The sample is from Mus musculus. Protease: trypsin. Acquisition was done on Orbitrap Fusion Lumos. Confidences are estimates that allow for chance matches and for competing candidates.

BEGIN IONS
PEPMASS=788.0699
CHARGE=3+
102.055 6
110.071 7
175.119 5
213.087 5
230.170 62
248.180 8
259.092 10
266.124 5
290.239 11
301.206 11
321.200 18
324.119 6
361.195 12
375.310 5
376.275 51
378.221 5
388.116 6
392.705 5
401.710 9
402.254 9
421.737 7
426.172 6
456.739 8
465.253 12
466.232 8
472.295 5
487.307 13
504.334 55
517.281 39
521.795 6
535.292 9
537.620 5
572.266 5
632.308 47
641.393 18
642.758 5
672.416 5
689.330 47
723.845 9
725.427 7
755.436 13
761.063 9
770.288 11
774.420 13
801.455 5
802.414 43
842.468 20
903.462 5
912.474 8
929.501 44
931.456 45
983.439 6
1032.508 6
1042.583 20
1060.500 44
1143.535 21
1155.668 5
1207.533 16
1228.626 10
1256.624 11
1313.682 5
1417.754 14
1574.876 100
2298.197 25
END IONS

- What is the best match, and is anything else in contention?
  [TMT6plex]-ATDN[Deamidated]GLEEM[Oxidation]ILSSNHQK[TMT6plex] (99%)

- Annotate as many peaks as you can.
  376.275 -> y1, 504.334 -> y2, 641.393 -> y3, 321.200 -> y3^2, 755.436 -> y4, 378.221 -> y4^2, 842.468 -> y5, 421.737 -> y5^2, 929.501 -> y6, 465.253 -> y6^2, 1042.583 -> y7, 521.795 -> y7^2, 1155.668 -> y8, 301.206 -> b1, 402.254 -> b2, 517.281 -> b3, 632.308 -> b4, 689.330 -> b5, 802.414 -> b6, 931.456 -> b7, 1060.500 -> b8, 1207.533 -> b9, 487.307 -> y2-17, 912.474 -> y6-17, 456.739 -> y6-17^2, 1143.535 -> b9-64, 1256.624 -> b10-64, 774.420 -> a6, 903.462 -> a7, 1032.508 -> a8, 259.092 -> internal-EE, 266.124 -> internal-HQ, 426.172 -> internal-SSNH, 102.055 -> imm(E), 110.071 -> imm(H), 230.170 -> cleaved tag

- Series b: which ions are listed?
  b1, b2, b3, b4, b5, b6, b7, b8 and b9.

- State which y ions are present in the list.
  y1, y2, y3, y4, y5, y6, y7 and y8.

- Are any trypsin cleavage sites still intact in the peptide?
  No site was missed.